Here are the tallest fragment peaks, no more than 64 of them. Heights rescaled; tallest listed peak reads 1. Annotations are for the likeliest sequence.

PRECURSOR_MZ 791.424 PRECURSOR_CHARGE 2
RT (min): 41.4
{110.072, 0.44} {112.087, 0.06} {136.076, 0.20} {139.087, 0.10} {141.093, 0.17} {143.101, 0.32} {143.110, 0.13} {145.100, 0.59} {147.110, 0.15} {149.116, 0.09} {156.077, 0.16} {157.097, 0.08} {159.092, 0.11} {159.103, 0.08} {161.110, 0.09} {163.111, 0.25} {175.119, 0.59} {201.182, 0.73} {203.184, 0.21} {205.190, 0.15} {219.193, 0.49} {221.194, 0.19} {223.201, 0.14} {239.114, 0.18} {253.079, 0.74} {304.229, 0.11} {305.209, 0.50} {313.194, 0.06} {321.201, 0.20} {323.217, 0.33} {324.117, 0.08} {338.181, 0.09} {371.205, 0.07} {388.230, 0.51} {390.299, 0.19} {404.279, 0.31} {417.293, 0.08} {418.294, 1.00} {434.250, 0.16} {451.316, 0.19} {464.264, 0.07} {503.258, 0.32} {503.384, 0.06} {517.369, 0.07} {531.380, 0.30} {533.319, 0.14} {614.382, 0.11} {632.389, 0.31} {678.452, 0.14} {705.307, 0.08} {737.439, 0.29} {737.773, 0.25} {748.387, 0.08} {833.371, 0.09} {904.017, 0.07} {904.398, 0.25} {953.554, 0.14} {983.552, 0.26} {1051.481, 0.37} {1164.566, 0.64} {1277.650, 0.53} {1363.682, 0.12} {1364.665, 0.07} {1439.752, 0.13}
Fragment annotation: 112.087 = immonium R-NH3 | 175.119 = y1 | 371.205 = y3-NH3 | 388.230 = y3 | 390.299 = a1 | 418.294 = b1 | 503.258 = y4 | 503.384 = a2 | 531.380 = b2 | 678.452 = b3 | 705.307 = y6 | 833.371 = y7 | 904.398 = y8 | 1051.481 = y9 | 1164.566 = y10
Rank 1: [iTRAQ8plex]-ILFAQSDDNVR (0.99)
Calculated monoisotopic mass: 1580.8465 Da
Intensity explained: 31%
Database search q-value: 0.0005
Protein match: Arginine N-methyltransferase 2 (C7M84_018819, A0A3R7QCJ0)
Protein positions: 292-302
Organism: Penaeus vannamei
Measured neutral mass: 1580.833 Da
Stretches of unproven order: S6-D7, N9-V10

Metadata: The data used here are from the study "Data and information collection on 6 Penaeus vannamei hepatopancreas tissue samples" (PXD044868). The sample comes from Penaeus vannamei. Recorded for this sample: material: hepatopancreas; treatment: white spot syndrome virus infection; time: 12 h post infection. Digestion protease: trypsin. Data acquired on Q Exactive HF.